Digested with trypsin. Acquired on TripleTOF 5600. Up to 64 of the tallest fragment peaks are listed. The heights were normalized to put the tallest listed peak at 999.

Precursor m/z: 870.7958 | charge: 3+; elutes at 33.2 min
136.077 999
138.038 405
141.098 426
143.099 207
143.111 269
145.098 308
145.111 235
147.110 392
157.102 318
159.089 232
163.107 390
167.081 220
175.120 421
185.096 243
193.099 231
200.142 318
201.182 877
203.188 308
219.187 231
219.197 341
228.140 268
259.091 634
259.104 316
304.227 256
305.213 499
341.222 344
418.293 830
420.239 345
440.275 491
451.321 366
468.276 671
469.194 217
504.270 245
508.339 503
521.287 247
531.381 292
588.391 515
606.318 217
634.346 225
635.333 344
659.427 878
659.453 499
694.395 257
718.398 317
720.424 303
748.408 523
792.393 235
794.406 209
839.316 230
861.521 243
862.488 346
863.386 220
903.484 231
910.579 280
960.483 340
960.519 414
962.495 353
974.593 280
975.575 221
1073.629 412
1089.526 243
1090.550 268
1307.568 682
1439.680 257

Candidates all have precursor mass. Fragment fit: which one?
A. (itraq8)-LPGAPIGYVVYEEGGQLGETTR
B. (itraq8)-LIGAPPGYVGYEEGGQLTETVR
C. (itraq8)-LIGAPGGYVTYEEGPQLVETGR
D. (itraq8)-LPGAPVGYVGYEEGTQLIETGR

Answer: B

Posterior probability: 99%
Assigned peaks: 175.120 [y1], 504.270 [y4], 718.398 [y6], 903.484 [y8], 960.519 [y9], 418.293 [b1], 531.381 [b2], 588.391 [b3], 659.427 [b4], 910.579 [b7], 1073.629 [b8], 136.077 [Y immonium], 305.213 [tag ion]